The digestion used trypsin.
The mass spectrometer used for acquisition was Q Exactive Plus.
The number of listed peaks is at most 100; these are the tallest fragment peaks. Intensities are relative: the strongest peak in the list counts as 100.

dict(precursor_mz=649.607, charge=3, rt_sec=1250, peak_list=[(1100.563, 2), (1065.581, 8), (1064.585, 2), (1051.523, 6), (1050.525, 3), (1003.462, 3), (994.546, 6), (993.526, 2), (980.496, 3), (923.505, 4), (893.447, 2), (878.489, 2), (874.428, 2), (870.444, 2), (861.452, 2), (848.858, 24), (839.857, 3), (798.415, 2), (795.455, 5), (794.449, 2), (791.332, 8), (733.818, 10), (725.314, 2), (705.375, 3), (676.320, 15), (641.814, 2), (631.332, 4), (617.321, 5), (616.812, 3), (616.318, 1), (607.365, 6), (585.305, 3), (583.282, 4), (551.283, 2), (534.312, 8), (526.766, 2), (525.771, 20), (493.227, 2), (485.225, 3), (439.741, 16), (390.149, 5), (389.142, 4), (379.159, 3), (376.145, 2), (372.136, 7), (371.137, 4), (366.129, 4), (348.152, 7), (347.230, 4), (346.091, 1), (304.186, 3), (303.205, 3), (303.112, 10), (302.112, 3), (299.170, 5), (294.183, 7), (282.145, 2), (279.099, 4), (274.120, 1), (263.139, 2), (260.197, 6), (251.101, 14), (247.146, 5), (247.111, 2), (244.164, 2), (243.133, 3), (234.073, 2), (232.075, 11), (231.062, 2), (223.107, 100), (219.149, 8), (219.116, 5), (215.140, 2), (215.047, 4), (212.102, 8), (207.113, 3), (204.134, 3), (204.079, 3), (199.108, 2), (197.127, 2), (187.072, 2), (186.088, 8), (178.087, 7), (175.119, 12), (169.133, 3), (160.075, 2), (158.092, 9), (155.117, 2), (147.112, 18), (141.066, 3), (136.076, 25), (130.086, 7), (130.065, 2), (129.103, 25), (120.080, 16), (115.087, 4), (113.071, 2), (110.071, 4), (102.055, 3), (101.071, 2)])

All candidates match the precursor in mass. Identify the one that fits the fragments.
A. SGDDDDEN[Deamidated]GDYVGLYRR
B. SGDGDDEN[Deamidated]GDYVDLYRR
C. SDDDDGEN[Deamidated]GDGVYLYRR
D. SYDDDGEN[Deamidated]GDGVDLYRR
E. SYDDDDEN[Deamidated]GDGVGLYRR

Answer: D
Ion types: b and y; matched: 3 for A, 3 for B, 3 for C, 15 for D and 9 for E.

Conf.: 99%
Peak assignments: 175.119 [y1]; 607.365 [y4]; 304.186 [y4++]; 878.489 [y7]; 439.741 [y7++]; 993.526 [y8]; 1050.525 [y9]; 525.771 [y9++]; 583.282 [y10++]; 676.320 [y12++]; 733.818 [y13++]; 791.332 [y14++]; 848.858 [y15++]; 251.101 [b2]; 366.129 [b3]; 158.092 [y1-NH3]; 705.375 [y5-NH3]; 861.452 [y7-NH3]; 725.314 [y13-NH3++]; 839.857 [y15-H2O++]; 223.107 [a2]; 187.072 [internal-GE]; 231.062 [internal-DD]; 279.099 [internal-YD]; 102.055 [immonium E]; 136.076 [immonium Y]